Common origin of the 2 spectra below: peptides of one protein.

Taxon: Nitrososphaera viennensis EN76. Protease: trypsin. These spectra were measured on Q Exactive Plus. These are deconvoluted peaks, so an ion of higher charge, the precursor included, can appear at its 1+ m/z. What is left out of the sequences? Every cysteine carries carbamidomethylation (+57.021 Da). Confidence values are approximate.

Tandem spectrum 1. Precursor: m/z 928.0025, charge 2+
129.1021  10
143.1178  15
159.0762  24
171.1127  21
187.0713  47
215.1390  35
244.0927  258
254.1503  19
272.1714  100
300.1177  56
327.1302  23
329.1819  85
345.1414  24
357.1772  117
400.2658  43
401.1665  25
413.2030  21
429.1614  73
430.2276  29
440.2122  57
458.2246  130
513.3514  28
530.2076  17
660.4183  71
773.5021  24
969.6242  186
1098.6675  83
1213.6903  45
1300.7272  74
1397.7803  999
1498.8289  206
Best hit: DAGLTPSDEPVIFLKPR [high]
Annotated peaks:
mz,ion
1397.7803,y12
244.0927,b3
1498.8289,y13
969.6242,y8
458.2246,b5
357.1772,b4
272.1714,y2
329.1819,a4
1098.6675,y9
1300.7272,y11
429.1614,int PSDE
660.4183,y5
440.2122,b5-H2O
300.1177,int PSD
187.0713,b2
1213.6903,y10
400.2658,y3
215.1390,int LT
430.2276,a5
513.3514,y4
401.1665,int TPSD
773.5021,y6
159.0762,a2
171.1127,int GL
143.1178,int GL-CO

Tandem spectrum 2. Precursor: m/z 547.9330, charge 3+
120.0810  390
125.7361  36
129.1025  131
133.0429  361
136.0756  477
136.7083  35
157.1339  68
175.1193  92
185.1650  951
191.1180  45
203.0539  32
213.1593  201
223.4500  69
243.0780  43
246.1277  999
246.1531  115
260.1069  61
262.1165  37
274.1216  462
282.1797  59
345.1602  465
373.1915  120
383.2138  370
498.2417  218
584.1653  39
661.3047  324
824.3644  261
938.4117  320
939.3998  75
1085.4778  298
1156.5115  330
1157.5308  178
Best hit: IVCLAFNYYDHAR [high]
Annotated peaks:
mz,ion
246.1277,int CL-CO
185.1650,a2
136.0756,imm. Y
345.1602,int CLA
274.1216,int CL
120.0810,imm. F
383.2138,y3
133.0429,imm. C(cam)
1156.5115,y9
661.3047,y5
938.4117,y7
1085.4778,y8
824.3644,y6
498.2417,y4
213.1593,b2
373.1915,b3
246.1531,y2
175.1193,y1
260.1069,int VC
262.1165,int FN

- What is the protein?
  Putative fumarylacetoacetate hydrolase (NVIE_008040, A0A060HI98).

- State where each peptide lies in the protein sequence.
  IVCLAFNYYDHAR (83-95), DAGLTPSDEPVIFLKPR (96-112).

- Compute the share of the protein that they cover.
  In residues: 30 of 289, or 10%.